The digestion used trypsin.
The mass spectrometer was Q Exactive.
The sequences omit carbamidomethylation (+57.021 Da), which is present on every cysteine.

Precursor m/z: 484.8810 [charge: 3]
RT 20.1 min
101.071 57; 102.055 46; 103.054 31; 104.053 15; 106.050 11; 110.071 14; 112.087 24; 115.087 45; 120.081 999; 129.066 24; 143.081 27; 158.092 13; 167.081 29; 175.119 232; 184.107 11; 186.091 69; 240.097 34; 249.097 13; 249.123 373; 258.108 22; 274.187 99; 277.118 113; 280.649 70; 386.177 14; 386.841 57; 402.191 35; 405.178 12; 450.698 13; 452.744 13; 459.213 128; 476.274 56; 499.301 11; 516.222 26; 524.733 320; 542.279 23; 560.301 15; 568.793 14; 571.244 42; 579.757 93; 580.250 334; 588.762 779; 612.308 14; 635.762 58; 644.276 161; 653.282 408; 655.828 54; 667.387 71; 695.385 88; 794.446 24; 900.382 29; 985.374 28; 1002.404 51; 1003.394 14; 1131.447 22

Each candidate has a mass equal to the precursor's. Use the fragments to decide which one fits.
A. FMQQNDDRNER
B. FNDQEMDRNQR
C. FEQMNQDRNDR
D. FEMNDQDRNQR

C, peptide FEQMNQDRNDR. In terms of matched b and y ions, the counts are 2 for A, 2 for B, 9 for C and 4 for D.

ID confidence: 99%
Marked peaks: {"immonium F": 120.081, "y9 2+": 588.762, "y10 2+": 653.282, "a2": 249.123, "y9-NH3 2+": 580.250, "y8 2+": 524.733, "y1": 175.119, "y10-H2O 2+": 644.276, "y7 2+": 459.213, "b2": 277.118, "y9-H2O 2+": 579.757, "y4 2+": 280.649, "immonium Q": 101.071, "immonium E": 102.055, "y6 2+": 402.191, "internal-EQ-H2O": 240.097, "b8-H2O 2+": 516.222, "immonium R-NH3": 112.087, "y4-H2O": 542.279, "internal-EQ": 258.108, "immonium M": 104.053, "y3-H2O": 386.177, "y7-NH3 2+": 450.698, "y1-NH3": 158.092, "b3": 405.178}